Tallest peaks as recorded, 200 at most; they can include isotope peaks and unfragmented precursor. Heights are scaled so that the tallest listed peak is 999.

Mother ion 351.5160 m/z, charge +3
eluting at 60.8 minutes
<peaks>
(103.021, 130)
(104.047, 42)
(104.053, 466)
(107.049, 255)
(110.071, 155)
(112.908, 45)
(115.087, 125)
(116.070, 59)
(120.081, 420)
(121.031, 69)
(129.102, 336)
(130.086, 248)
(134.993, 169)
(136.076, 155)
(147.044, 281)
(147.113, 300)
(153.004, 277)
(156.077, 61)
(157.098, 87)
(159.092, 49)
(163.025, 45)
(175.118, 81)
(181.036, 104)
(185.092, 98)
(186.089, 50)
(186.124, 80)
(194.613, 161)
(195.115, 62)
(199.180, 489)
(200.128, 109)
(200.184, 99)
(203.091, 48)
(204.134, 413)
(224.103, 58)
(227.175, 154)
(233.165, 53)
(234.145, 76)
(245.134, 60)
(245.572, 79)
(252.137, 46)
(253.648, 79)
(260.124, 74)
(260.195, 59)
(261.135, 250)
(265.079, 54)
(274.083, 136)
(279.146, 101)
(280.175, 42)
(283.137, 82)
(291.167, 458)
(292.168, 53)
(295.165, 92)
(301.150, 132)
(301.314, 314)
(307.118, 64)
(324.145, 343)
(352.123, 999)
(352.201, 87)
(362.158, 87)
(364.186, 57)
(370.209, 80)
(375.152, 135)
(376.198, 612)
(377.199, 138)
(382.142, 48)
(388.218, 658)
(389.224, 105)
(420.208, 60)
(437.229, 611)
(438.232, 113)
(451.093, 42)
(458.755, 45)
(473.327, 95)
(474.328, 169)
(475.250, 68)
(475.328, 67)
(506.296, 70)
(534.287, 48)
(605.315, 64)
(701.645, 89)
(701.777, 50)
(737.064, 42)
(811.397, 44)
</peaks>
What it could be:
#1 WHIPMPSGK | 0.99
Mods: none
Molecular formula: C49H73N13O11S
Calculated mass: 1051.5273 Da
Precursor error: -1.1 ppm
Intensity explained: 36%
Bond coverage: 7 of 8
From protein: Transmembrane protein 87A (Tmem87a, Q8BXN9)
Protein's organism: Mus musculus
Assignments: 147.113 y1, 204.134 y2, 291.167 y3, 388.218 y4, 194.613 y4(2+), 324.145 b2, 437.229 b3, 534.287 b4, 129.102 y1-H2O, 130.086 y1-NH3, 186.124 y2-H2O, 370.209 y4-H2O, 104.053 imm(M), 110.071 imm(H), 159.092 imm(W), 195.115 y4(2+)+i, 292.168 y3+i, 389.224 y4+i, 438.232 b3+i

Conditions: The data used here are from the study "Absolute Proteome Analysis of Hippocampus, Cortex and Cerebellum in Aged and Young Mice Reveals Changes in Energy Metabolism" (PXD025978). Organism of origin: Mus musculus. Conditions of this sample: strain: C57BL/10J; extract: SDS lysate, MED FASP LysC and trypsin digest. The digestion used trypsin. Data were collected with HCD fragmentation on Q Exactive HF.